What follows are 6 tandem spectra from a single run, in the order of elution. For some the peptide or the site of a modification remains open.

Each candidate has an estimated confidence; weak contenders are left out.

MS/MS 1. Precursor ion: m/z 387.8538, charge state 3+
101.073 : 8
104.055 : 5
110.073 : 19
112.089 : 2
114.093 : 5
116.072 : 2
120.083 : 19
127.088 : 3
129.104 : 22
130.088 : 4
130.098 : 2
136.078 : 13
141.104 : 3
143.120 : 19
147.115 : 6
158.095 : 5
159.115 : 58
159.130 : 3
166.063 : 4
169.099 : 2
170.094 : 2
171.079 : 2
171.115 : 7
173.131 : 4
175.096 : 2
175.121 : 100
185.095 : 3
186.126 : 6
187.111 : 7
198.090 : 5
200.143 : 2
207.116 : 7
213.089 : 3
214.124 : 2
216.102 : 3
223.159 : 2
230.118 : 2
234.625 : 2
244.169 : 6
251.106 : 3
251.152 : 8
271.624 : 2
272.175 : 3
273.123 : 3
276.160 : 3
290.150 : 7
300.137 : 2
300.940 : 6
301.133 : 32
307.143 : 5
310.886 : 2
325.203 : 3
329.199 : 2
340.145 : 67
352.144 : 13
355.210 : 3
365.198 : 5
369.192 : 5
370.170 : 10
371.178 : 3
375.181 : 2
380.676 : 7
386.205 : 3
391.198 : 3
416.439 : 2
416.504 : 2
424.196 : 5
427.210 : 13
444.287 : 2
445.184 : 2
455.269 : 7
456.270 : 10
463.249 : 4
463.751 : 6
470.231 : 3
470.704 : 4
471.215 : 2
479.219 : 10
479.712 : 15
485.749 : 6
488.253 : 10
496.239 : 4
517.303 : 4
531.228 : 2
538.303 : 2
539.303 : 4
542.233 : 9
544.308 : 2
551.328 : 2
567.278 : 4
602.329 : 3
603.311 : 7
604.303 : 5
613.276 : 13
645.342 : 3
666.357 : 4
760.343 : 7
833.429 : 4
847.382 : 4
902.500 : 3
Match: SVQSFADHDR
Certainty: moderate
Ion assignments: immonium Q 101.073 | immonium H 110.073 | immonium R-NH3 112.089 | immonium F 120.083 | y(1)-NH3 158.095 | a(2) 159.115 | b(2)-H2O 169.099 | y(1) 175.121 | b(2) 187.111 | internal QS-H2O 198.090 | internal QS 216.102 | y(4)++ 271.624 | y(2)-NH3 273.123 | y(2) 290.150 | y(5)++ 307.143 | y(6)++ 380.676 | y(7)++ 424.196 | y(3) 427.210 | y(8)-H2O++ 479.219 | y(8)-NH3++ 479.712 | y(4) 542.233 | y(5) 613.276 | y(6) 760.343 | y(7) 847.382

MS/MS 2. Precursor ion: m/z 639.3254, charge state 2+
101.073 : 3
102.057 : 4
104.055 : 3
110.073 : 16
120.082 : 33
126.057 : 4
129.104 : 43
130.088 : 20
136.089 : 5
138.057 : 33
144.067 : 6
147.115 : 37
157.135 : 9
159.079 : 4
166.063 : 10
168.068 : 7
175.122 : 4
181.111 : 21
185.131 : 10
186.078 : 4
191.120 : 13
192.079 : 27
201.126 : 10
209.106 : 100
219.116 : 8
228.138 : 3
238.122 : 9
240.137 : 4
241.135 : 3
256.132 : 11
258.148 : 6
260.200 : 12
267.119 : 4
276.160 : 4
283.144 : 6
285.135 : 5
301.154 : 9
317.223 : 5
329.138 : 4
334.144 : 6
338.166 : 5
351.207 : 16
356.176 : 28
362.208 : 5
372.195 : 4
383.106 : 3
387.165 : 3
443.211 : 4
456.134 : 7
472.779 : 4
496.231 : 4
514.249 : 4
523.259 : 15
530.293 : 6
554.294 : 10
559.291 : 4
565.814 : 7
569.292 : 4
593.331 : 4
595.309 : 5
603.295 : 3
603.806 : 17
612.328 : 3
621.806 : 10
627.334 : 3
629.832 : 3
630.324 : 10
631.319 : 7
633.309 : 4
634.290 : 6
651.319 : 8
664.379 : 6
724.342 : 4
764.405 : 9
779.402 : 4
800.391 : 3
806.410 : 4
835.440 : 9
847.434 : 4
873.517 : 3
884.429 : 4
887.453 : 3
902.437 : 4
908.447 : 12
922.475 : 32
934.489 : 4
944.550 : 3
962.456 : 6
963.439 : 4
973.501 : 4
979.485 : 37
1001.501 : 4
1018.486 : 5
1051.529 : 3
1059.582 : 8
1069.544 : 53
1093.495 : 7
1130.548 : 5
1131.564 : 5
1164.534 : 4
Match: AHFSAIQGDGFK
Certainty: very high
Mass error: +12.7 ppm
Intensity explained: 52%
Backbone bonds with an ion: 9 of 11
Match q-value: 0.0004
Residues whose order the peaks leave open: G8-D9, G10-F11
Ion assignments: immonium Q 101.073 | immonium H 110.073 | immonium F 120.082 | y(1)-H2O 129.104 | y(1)-NH3 130.088 | y(1) 147.115 | internal AI-CO 157.135 | internal SA 159.079 | a(2) 181.111 | internal AI 185.131 | b(2) 209.106 | b(3)-H2O 338.166 | y(3) 351.207 | b(3) 356.176 | b(4) 443.211 | b(5) 514.249 | y(5) 523.259 | y(11)++ 603.806 | b(6) 627.334 | parent-H2O++ 630.324 | y(6)-H2O 633.309 | y(6)-NH3 634.290 | y(6) 651.319 | y(7) 764.405 | y(8) 835.440 | y(9) 922.475 | y(10)-H2O 1051.529 | y(10) 1069.544

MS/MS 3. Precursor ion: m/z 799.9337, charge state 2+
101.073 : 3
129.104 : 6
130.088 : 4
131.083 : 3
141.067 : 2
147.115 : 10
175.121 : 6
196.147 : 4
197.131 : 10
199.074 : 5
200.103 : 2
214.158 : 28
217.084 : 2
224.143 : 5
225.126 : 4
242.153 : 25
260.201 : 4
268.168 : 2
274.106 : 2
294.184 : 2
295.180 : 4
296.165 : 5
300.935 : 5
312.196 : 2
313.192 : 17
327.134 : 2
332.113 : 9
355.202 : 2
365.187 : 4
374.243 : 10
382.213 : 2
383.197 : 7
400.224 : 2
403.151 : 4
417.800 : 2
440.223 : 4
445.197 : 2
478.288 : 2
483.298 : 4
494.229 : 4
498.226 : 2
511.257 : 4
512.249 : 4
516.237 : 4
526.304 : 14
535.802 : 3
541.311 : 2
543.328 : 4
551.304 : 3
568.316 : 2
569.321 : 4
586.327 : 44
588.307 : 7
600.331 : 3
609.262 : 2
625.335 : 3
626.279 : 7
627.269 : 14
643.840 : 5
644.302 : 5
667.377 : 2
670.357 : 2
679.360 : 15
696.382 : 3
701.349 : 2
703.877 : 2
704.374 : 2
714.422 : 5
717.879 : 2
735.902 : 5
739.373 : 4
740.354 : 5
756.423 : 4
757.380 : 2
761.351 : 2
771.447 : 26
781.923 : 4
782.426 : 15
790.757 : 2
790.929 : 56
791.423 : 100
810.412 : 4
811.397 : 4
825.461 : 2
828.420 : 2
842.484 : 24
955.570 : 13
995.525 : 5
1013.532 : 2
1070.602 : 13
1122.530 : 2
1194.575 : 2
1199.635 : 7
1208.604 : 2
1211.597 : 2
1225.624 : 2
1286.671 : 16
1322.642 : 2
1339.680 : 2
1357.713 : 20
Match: QLASEDLAGKPDNIK
Certainty: very high
Mass error: +13.6 ppm
Intensity explained: 80%
Backbone bonds with an ion: 13 of 14
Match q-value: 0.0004
Residues whose order the peaks leave open: P11-D12
Ion assignments: a(1) 101.073 | y(1)-H2O 129.104 | y(1)-NH3 130.088 | y(1) 147.115 | internal SE-H2O 199.074 | a(2) 214.158 | internal SE 217.084 | b(2)-H2O 224.143 | b(2)-NH3 225.126 | b(2) 242.153 | y(2) 260.201 | b(3)-H2O 295.180 | b(3)-NH3 296.165 | b(3) 313.192 | internal PDN 327.134 | internal SED 332.113 | y(3) 374.243 | b(4)-H2O 382.213 | b(4)-NH3 383.197 | b(4) 400.224 | internal ASED 403.151 | internal SEDL 445.197 | y(9)++ 478.288 | b(5)-H2O 511.257 | y(10)++ 535.802 | y(5)-H2O 568.316 | y(5) 586.327 | y(11)++ 600.331 | b(6)-H2O 626.279 | b(6)-NH3 627.269 | y(12)++ 643.840 | b(6) 644.302 | y(13)-H2O++ 670.357 | y(13)++ 679.360 | y(6) 714.422 | b(14)-H2O++ 717.879 | y(14)++ 735.902 | b(7)-H2O 739.373 | b(7)-NH3 740.354 | b(7) 757.380 | y(7) 771.447 | parent-H2O++ 790.929 | parent-NH3++ 791.423 | b(8)-H2O 810.412 | b(8)-NH3 811.397 | y(8)-NH3 825.461 | b(8) 828.420 | y(8) 842.484 | y(9) 955.570 | b(10)-H2O 995.525 | b(10) 1013.532 | y(10) 1070.602 | y(11) 1199.635 | b(12)-NH3 1208.604 | b(12) 1225.624 | y(12) 1286.671 | b(13)-NH3 1322.642 | y(13) 1357.713

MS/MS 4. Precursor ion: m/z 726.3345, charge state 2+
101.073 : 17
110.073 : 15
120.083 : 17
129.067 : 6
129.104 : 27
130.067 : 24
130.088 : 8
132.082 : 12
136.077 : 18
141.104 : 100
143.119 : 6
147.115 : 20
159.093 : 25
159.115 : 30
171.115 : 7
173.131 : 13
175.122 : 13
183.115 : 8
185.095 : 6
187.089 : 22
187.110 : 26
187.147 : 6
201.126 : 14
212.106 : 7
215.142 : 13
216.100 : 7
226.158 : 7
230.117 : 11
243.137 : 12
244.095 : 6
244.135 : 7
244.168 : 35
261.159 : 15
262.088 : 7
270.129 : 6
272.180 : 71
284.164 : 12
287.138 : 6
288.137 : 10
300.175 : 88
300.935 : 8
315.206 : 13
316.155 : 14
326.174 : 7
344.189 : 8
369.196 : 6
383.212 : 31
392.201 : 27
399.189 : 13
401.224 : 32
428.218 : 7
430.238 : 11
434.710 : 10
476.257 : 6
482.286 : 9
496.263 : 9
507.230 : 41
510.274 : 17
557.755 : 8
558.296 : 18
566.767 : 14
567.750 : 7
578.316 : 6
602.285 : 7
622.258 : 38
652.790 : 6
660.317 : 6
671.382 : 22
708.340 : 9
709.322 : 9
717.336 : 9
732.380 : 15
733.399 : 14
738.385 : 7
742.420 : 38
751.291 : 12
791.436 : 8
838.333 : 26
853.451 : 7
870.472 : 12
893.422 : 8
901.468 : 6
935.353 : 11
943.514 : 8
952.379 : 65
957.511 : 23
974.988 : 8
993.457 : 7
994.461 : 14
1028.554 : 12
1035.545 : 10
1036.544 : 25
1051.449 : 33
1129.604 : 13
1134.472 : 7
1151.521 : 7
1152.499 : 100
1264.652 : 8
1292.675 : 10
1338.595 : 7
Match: IWTVNSEN(+0.98)DMNK
Certainty: very high
Mass error: +10.1 ppm
Intensity explained: 40%
Backbone bonds with an ion: 9 of 11
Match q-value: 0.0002
Residues whose order the peaks leave open: I1-W2, S6-E7
Ion assignments: y(1)-H2O 129.104 | y(1)-NH3 130.088 | y(1) 147.115 | immonium W 159.093 | y(2)-NH3 244.135 | y(2) 261.159 | a(2) 272.180 | b(2) 300.175 | b(3)-H2O 383.212 | y(3) 392.201 | b(3) 401.224 | b(4)-H2O 482.286 | y(4) 507.230 | y(10)-H2O++ 567.750 | y(5) 622.258 | parent-H2O++ 717.336 | y(7) 838.333 | y(8)-NH3 935.353 | y(8) 952.379 | y(9) 1051.449 | y(10) 1152.499

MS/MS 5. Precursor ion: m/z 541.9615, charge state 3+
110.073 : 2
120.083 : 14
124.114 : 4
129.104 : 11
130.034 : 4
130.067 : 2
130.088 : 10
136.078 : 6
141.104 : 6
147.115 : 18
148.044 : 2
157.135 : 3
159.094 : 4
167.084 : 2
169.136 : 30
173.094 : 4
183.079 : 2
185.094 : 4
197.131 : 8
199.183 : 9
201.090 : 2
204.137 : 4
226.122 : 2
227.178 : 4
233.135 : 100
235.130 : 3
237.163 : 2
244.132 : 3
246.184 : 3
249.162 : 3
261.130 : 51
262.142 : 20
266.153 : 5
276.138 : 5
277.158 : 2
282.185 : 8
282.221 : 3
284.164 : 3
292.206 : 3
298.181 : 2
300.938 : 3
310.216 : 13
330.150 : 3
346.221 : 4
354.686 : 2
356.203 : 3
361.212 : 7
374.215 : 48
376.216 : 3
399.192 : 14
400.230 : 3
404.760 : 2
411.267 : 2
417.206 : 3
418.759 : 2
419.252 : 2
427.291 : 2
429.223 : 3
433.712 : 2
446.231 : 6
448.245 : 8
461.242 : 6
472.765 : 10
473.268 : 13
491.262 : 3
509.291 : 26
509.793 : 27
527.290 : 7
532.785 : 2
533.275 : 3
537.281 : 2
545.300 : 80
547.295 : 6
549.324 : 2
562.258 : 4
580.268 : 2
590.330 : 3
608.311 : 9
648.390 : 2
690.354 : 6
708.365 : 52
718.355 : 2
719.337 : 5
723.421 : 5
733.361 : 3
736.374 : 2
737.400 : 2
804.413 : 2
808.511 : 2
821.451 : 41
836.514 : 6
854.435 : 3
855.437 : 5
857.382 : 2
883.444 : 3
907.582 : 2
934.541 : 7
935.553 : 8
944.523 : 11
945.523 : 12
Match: unidentified

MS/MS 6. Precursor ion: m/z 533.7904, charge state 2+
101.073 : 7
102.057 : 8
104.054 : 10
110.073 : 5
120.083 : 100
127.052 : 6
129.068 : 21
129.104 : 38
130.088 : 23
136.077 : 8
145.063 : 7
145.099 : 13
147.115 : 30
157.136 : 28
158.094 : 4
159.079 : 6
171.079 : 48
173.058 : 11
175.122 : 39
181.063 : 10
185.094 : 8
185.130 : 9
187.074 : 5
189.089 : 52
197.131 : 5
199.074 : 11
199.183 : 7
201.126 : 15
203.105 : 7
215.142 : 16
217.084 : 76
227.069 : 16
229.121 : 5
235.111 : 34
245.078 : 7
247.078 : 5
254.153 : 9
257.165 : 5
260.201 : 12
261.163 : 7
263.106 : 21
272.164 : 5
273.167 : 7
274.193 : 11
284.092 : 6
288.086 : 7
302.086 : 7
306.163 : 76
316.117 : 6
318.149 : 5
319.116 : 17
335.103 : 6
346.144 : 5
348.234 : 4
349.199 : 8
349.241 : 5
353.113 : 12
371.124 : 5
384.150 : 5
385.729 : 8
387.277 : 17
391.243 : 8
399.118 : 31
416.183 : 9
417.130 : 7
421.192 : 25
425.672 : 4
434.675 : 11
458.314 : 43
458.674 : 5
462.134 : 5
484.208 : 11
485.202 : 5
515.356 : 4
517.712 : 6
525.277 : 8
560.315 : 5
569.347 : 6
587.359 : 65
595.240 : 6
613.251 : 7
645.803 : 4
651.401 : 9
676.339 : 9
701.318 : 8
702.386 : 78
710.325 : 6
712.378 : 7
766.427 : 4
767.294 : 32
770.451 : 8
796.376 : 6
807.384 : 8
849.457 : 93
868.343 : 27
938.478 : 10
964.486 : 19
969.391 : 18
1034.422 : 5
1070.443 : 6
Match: KGDN(+0.98)FIMLK
Certainty: moderate
Ion assignments: immonium M 104.054 | immonium F 120.083 | y(1)-H2O 129.104 | y(1)-NH3 130.088 | y(1) 147.115 | y(2) 260.201 | y(3) 391.243 | b(4) 416.183 | parent-NH3++ 525.277 | y(5) 651.401 | b(6) 676.339 | y(6) 766.427 | b(7) 807.384 | y(8) 938.478

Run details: The sample: material: bacterial cells; medium: meat simulation medium; time: exponential growth phase. Proteins were cut into peptides with trypsin. MS/MS on Q Exactive HF-X, fragmentation by HCD.